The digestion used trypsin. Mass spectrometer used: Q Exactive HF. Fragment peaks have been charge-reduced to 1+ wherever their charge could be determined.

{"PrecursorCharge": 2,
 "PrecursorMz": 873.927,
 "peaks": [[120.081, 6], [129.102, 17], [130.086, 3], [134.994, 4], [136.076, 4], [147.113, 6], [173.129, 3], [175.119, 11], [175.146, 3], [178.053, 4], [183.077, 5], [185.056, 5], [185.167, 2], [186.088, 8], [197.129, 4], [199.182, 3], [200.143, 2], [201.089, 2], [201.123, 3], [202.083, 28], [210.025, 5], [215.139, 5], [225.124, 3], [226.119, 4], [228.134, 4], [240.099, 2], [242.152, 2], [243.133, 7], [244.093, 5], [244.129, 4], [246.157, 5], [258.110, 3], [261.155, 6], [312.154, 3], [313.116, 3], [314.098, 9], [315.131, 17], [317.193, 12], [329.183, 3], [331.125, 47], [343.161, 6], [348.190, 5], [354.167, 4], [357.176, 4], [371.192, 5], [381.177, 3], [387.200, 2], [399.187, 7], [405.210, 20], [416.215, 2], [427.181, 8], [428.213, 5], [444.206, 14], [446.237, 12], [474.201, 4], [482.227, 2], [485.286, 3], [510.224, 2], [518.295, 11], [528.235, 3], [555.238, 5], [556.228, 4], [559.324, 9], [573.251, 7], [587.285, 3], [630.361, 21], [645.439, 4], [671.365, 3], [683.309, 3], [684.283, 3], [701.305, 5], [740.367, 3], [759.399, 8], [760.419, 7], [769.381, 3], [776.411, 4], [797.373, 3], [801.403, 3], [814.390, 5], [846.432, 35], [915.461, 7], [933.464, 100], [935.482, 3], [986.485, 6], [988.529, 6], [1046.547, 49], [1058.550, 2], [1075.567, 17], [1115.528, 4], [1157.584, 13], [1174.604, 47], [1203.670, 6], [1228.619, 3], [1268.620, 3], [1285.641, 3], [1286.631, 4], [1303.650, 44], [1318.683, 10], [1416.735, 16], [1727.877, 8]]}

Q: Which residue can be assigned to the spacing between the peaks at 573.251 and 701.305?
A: A difference of 128.054 is observed; it matches glutamine (Q), residue mass 128.059.

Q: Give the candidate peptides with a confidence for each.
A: SNELEQLSSEALEAAR
Conf.: confident

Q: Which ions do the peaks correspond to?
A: 173.13 = internal LS-CO, 175.12 = y1, 183.08 = internal EA-H2O, 185.06 = b2-NH3, 201.09 = internal EA, 201.12 = internal LS, 202.08 = b2, 215.14 = internal EL-CO, 225.12 = internal EL-H2O, 240.10 = internal EQ-H2O, 242.15 = internal QL, 243.13 = internal EL, 244.09 = internal NE, 246.16 = y2, 258.11 = internal EQ, 313.12 = b3-H2O, 314.10 = b3-NH3, 317.19 = y3, 329.18 = internal QLS, 331.13 = b3, 357.18 = internal NEL, 371.19 = internal LEQ, 416.22 = a4, 427.18 = b4-NH3, 444.21 = b4, 446.24 = y4, 555.24 = b5-H2O, 556.23 = b5-NH3, 559.32 = y5, 573.25 = b5, 630.36 = y6, 684.28 = b6-NH3, 701.31 = b6, 759.40 = y7, 797.37 = b7-NH3, 814.39 = b7, 846.43 = y8, 915.46 = y9-H2O, 933.46 = y9, 1046.55 = y10, 1157.58 = y11-NH3, 1174.60 = y11, 1285.64 = y12-H2O, 1286.63 = y12-NH3, 1303.65 = y12, 1416.74 = y13